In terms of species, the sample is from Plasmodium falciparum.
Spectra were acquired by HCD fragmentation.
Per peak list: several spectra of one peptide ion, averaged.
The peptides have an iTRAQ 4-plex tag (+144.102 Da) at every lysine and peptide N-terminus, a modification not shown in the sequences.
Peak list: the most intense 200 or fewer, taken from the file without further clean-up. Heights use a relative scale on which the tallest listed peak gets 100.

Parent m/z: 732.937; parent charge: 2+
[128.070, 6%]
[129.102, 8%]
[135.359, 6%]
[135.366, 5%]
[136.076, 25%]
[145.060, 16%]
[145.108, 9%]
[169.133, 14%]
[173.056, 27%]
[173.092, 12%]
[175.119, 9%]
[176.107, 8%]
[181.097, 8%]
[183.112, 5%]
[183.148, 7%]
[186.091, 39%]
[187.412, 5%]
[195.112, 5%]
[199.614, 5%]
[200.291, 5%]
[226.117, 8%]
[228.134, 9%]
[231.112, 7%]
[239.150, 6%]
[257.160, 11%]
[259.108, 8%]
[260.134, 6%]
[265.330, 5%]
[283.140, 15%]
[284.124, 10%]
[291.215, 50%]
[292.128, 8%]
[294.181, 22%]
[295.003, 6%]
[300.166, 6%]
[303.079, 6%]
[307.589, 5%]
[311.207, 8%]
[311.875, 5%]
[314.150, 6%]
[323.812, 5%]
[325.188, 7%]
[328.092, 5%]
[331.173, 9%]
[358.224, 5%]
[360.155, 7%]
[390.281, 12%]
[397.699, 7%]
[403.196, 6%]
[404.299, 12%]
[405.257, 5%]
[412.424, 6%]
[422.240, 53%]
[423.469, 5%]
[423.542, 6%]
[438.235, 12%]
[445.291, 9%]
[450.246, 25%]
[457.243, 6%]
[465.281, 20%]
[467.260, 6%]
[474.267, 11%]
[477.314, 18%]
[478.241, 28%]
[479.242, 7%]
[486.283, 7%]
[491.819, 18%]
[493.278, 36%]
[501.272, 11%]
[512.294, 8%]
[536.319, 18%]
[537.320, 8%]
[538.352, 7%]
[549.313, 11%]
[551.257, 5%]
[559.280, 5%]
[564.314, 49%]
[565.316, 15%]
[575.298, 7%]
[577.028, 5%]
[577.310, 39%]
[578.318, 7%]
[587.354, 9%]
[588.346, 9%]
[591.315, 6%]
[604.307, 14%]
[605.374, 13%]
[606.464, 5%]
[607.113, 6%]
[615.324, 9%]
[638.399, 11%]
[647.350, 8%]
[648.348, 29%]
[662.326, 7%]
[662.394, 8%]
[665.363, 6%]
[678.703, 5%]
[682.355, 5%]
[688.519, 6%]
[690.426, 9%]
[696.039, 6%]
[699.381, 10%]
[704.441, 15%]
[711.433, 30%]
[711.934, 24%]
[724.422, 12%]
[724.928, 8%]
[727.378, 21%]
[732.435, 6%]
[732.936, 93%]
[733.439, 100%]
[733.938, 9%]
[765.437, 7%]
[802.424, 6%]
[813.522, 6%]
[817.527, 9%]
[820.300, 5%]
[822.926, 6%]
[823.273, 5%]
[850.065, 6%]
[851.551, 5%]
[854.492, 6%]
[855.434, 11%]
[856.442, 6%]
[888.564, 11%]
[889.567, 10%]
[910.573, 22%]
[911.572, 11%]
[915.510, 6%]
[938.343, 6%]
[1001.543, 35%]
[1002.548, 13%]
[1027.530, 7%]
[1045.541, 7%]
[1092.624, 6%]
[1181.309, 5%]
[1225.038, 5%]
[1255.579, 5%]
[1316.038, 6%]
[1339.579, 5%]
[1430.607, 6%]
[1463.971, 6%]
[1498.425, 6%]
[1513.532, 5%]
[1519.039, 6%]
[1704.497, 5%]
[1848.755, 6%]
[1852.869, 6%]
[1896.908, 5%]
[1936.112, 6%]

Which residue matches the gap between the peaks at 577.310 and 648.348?
Peak-to-peak difference 71.038; matches alanine (A), residue mass 71.037.

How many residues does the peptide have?
Residues: 11.

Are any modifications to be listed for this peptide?
None to report.

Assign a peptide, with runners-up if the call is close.
DAFVAIVQSVK
Confidence: 99%
Not ruled out: none found

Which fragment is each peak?
291.215	y1
390.281	y2
477.314	y3
605.374	y4
704.441	y5
817.527	y6
888.564	y7
260.134	b1
331.173	b2
478.241	b3
577.310	b4
648.348	b5
587.354	y4-H2O
588.346	y4-NH3
450.246	a3
549.313	a4
724.422	p-NH3(2+)
732.936	p(2+)
145.108	tag ion
479.242	b3 M+1
578.318	b4 M+1
724.928	p-NH3(2+) M+1
733.439	p(2+) M+1
733.938	p(2+) M+2
889.567	y7 M+1

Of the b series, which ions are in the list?
b1, b2, b3, b4 and b5.